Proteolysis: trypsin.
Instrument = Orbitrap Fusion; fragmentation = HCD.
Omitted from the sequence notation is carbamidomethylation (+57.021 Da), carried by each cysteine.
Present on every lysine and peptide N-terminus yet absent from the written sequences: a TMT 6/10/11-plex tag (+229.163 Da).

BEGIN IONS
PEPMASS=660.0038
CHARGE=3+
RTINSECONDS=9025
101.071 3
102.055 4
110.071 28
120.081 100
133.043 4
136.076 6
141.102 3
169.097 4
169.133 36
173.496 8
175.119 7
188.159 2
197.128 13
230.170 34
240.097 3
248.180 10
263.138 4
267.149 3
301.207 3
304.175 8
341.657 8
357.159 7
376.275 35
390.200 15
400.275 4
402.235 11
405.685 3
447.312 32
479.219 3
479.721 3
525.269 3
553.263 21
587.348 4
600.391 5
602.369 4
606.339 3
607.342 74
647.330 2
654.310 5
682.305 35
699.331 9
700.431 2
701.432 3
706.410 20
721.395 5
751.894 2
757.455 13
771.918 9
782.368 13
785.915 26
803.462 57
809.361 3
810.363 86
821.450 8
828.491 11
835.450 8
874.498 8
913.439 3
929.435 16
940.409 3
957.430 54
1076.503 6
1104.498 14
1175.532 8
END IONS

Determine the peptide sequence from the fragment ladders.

Neutral precursor mass: 1976.990 Da, from m/z 660.0038 at charge 3+.

y ions in order from the C-terminus, measured from water plus a proton (19.018):
y1 376.275: +357.257 = K(+229.16)
y2 447.312: +71.037 = A
y3 607.342: +160.030 = C(+57.02)
y4 706.410: +99.068 = V
y5 803.462: +97.052 = P
y6 874.498: +71.036 = A
Final y -> MH+: 1103.50 = a gap (residues unknown)

Stepping through the b ions from the N-terminus, beginning from a proton (1.007):
b1 390.200: +389.193 = C(+57.02) with the terminal +229.16
b2 553.263: +163.063 = Y
b3 682.305: +129.042 = E
b4 810.363: +128.058 = Q
b5 957.430: +147.067 = F
b6 1104.498: +147.068 = F
b7 1175.532: +71.034 = A

The matched peptide reads CYEQFFAPVCAK and has a calculated mass of 1976.989 Da.

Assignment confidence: firm
Explained peaks: 101.071 (imm Q), 102.055 (imm E), 120.081 (imm F), 133.043 (imm C(cam)), 136.076 (imm Y), 141.102 (internal-AP-CO), 169.097 (internal-AP), 169.133 (internal-PV-CO), 197.128 (internal-PV), 230.170 (cleaved tag), 304.175 (y3 2+), 357.159 (internal-PVC), 376.275 (y1), 390.200 (b1), 402.235 (y5 2+), 447.312 (y2), 525.269 (a2), 553.263 (b2), 607.342 (y3), 654.310 (a3), 682.305 (b3), 706.410 (y4), 782.368 (a4), 803.462 (y5), 810.363 (b4), 874.498 (y6), 929.435 (a5), 940.409 (b5-NH3), 957.430 (b5), 1076.503 (a6), 1104.498 (b6), 1175.532 (b7)
Another precursor seems to contribute: AVLSAEQLRDEEVHAGLGELLR, 4+, precursor 659.37. Ions: 175.119 (y1), 400.275 (b2), 587.348 (y5), 600.391 (b4), 700.431 (y6), 757.455 (y7), 828.491 (y8)